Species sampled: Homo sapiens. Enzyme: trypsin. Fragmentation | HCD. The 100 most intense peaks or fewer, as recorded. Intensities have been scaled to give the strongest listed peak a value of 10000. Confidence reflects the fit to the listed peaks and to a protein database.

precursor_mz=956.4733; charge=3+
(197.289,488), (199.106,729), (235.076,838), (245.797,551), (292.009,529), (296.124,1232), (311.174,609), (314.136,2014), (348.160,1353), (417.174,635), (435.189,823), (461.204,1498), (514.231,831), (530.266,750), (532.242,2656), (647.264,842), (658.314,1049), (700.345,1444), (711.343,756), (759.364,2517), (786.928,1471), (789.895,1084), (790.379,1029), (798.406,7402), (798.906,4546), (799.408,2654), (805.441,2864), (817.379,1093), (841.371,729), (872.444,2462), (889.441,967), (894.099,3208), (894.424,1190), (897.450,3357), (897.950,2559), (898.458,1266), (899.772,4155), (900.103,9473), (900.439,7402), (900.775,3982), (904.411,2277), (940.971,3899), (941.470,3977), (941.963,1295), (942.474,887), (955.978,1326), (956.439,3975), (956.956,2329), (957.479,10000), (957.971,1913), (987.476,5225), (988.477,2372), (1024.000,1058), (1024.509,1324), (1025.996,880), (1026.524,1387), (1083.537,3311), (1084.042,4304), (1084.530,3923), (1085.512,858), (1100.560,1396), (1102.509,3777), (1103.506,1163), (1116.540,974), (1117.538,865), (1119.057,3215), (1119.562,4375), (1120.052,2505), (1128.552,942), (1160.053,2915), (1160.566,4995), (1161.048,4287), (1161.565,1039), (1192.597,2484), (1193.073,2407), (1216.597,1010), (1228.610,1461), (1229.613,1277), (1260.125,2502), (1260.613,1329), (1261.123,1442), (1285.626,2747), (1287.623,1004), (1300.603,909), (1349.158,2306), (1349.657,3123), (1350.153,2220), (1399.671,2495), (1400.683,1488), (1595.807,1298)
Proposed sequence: AVPSEFAN(deam)GLSPTPVNGGALDLTSSHAEK - 0.99
Molecular formula: C124H195N33O45
Monoisotopic mass: 2866.3985 Da
Error: -0.1 ppm
Share of listed intensity explained: 58%
Backbone bonds with an ion: 15 of 28
Protein: Sal-like protein 1 (SALL1, Q9NSC2)
Residues: 951-979
Taxon: Homo sapiens
Precursor neutral mass: 2866.398 Da
Order not shown by the fragments: A1-V2, P3-E5, G9-L10, P12-T13, P14-V15, G18-A19, L20-D21, S24-K29
Ions assigned:
* 199.11 = int PT
* 296.12 = int PSE-H2O
* 314.14 = int PSE
* 435.19 = int SEFA
* 461.20 = int PSEF
* 532.24 = int PSEFA
* 647.26 = int PSEFAN(deam)
* 658.31 = y6
* 700.35 = y14++
* 759.36 = y7
* 789.90 = y16-NH3++
* 798.41 = y16++
* 798.91 = y16++ iso1
* 799.41 = y16++ iso2
* 817.38 = b8
* 872.44 = y8
* 897.45 = y18++
* 897.95 = y18++ iso1
* 898.46 = y18++ iso2
* 899.77 = y27+++
* 900.10 = y27+++ iso1
* 900.44 = y27+++ iso2
* 900.78 = y27+++ iso3
* 940.97 = y19++
* 941.47 = y19++ iso1
* 987.48 = b10
* 988.48 = b10 iso1
* 1083.54 = y22++
* 1084.04 = y22++ iso1
* 1100.56 = y10
* 1119.06 = y23++
* 1119.56 = y23++ iso1
* 1192.60 = y24++
* 1228.61 = y12
* 1229.61 = y12 iso1
* 1285.63 = y13
* 1287.62 = b27-H2O++
* 1349.16 = y27++
* 1349.66 = y27++ iso1
* 1350.15 = y27++ iso2
* 1399.67 = y14
* 1400.68 = y14 iso1
* 1595.81 = y16